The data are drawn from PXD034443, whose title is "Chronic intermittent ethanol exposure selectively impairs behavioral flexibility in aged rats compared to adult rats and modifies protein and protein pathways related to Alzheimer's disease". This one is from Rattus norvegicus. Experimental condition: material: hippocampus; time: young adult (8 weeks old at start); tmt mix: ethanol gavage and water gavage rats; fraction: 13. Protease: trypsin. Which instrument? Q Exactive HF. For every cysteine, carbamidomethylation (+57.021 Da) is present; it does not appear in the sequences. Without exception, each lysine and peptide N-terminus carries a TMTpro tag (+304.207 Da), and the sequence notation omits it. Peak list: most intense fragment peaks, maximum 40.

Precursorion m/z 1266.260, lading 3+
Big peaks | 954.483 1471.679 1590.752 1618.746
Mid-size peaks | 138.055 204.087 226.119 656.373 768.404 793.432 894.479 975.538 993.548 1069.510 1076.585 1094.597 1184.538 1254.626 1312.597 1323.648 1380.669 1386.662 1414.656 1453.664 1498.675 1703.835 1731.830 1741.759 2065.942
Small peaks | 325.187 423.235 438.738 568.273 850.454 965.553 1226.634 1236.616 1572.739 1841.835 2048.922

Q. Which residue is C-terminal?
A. R, arginine.

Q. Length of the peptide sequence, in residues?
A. Number of residues: 28.

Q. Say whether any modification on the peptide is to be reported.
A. Modifications to report: none.

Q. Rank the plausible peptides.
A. FGFHTVTCCGFIPQVNEWQDDWPTFFTR (99%)

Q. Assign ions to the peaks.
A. {"internal PQ": 226.119, "internal PQV": 325.187, "y3": 423.235, "b5-H2O²⁺": 438.738, "internal PQVNE": 568.273, "b3": 656.373, "y6": 768.404, "b4": 793.432, "b5": 894.479, "y7": 954.483, "a6": 965.553, "b6-H2O": 975.538, "b6": 993.548, "y8": 1069.510, "b7-H2O": 1076.585, "b7": 1094.597, "y9": 1184.538, "a8": 1226.634, "b8-H2O": 1236.616, "b8": 1254.626, "y10": 1312.597, "a9": 1386.662, "b9": 1414.656, "b10-H2O": 1453.664, "b10": 1471.679, "y11": 1498.675, "a11": 1590.752, "b11": 1618.746, "a12": 1703.835, "b12": 1731.830, "y13": 1741.759, "y16-NH3": 2048.922, "y16": 2065.942}

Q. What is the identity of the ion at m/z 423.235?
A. The ion at m/z 423.235 is y3, corresponding to the last 3 residues (FTR), charge 1+.

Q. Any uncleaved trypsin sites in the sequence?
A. No.

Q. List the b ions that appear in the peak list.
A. b3, b4, b5, b6, b7, b8, b9, b10, b11 and b12.